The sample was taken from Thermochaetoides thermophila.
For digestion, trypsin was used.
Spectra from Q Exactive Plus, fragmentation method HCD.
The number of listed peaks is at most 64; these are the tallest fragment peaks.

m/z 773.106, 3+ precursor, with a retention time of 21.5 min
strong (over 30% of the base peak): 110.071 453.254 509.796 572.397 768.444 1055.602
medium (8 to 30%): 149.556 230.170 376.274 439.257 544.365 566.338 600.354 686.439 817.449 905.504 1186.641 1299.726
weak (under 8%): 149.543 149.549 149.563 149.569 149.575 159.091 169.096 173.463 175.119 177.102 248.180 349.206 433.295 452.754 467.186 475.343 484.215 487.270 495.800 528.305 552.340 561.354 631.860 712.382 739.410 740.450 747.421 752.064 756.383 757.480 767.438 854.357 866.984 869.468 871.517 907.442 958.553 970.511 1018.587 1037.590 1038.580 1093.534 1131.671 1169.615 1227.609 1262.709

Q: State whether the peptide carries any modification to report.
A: Yes. The peptide carries the following: a TMT 6/10/11-plex tag on the N-terminus and a TMT 6/10/11-plex tag on K18.

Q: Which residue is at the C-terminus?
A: It is lysine (K).

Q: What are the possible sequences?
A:
1) [TMT6plex]-EAGIPAHIIMPSNANPVK[TMT6plex] [99%]

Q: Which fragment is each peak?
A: 110.07 (H immonium), 169.10 (int PA), 230.17 (intact tag), 376.27 (y1+), 453.25 (b7++), 475.34 (y2+), 484.22 (int PSNAN), 487.27 (b3+), 509.80 (b8++), 528.31 (y8++), 566.34 (b9++), 572.40 (y3+), 600.35 (b4+), 631.86 (b10++), 686.44 (y4+), 740.45 (y5-NH3+), 757.48 (y5+), 767.44 (precursor-NH3+++), 768.44 (b6+), 871.52 (y6+), 905.50 (b7+), 958.55 (y7+), 1018.59 (b8+), 1037.59 (y8-H2O+), 1038.58 (y8-NH3+), 1055.60 (y8+), 1131.67 (b9+), 1169.62 (y9-NH3+), 1186.64 (y9+), 1262.71 (b10+), 1299.73 (y10+)

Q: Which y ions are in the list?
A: y1, y2, y3, y4, y5, y6, y7, y8, y9 and y10.

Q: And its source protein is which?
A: Threo-3-hydroxyaspartate ammonia-lyase-like protein (CTHT_0051690, G0SDG4, Chaetomium thermophilum), residues 130 to 147.

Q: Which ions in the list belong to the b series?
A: b3, b4, b6, b7, b8, b9 and b10.